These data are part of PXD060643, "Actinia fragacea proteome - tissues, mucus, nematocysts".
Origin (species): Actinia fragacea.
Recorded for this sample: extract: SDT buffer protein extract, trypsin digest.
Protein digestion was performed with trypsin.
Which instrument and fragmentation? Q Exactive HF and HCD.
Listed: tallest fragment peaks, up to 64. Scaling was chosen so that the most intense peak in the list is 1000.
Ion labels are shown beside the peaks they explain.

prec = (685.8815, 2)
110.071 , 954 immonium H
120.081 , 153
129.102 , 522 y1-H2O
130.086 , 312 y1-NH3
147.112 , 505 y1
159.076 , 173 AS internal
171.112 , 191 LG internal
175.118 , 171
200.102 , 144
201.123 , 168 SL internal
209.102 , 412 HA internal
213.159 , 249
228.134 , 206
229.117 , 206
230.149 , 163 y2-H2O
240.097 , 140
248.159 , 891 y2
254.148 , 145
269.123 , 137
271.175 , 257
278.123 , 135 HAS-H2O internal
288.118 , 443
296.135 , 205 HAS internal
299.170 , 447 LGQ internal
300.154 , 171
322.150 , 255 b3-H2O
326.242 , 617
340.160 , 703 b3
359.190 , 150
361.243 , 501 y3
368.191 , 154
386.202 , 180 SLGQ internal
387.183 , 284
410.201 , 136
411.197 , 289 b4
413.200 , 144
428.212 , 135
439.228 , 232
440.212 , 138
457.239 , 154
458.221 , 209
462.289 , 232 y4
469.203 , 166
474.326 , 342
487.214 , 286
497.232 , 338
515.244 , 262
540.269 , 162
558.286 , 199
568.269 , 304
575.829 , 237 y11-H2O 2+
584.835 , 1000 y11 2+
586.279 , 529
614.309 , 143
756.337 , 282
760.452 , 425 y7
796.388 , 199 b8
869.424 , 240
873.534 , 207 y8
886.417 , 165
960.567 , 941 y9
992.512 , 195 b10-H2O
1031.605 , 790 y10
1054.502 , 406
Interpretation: TTHASLGQLTLTK
Confidence: 99%
Modified residues: none | Chemical formula: C59H103N17O20 | Calculated monoisotopic mass: 1369.7565 Da | Explained intensity: 57% | Bond coverage: 10 of 12 | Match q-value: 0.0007 | Precursor neutral mass: 1369.748 Da | Order not fixed by the main ion series: G7-Q8